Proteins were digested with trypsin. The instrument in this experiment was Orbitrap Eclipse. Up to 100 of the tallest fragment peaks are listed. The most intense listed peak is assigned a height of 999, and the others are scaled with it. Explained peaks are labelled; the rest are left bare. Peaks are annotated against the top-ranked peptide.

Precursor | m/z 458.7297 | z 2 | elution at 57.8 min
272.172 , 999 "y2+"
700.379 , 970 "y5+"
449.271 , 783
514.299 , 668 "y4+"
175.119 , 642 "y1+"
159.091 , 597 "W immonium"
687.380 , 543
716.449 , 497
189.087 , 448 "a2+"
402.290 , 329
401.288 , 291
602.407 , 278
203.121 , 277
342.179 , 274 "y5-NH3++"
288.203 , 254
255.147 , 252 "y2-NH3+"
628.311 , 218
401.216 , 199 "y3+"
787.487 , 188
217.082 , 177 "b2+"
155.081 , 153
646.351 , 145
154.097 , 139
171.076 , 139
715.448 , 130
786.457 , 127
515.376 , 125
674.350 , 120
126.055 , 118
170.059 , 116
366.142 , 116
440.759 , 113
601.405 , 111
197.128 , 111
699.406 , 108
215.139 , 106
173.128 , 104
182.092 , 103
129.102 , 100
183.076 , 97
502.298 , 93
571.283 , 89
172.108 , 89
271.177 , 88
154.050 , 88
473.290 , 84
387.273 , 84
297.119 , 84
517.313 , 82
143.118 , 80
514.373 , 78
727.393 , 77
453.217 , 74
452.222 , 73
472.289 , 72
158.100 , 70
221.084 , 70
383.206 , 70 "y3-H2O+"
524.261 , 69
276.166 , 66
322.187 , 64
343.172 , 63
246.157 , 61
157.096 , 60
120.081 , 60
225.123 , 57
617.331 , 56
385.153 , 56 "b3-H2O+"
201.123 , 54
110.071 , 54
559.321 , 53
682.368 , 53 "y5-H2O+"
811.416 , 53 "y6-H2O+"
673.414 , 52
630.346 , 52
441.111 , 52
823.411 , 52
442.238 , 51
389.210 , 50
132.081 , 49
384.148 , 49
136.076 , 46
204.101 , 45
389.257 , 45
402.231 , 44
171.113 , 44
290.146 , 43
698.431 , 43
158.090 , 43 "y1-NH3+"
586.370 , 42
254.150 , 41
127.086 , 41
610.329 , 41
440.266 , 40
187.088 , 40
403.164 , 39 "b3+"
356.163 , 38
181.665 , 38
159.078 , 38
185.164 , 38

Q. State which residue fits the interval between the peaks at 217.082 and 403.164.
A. The separation is 186.082, consistent with tryptophan (W) at residue mass 186.079.

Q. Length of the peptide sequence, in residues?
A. Its length is 7 residues.

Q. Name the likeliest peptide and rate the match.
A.
  SEWLEPR (prob. 99%)
Probable co-eluting peptide: QANSLLLR, charge 2, m/z 457.77; its peaks: 288.203 is y2+, 401.288 is y3+, 514.373 is y4+, 601.405 is y5+, 715.448 is y6+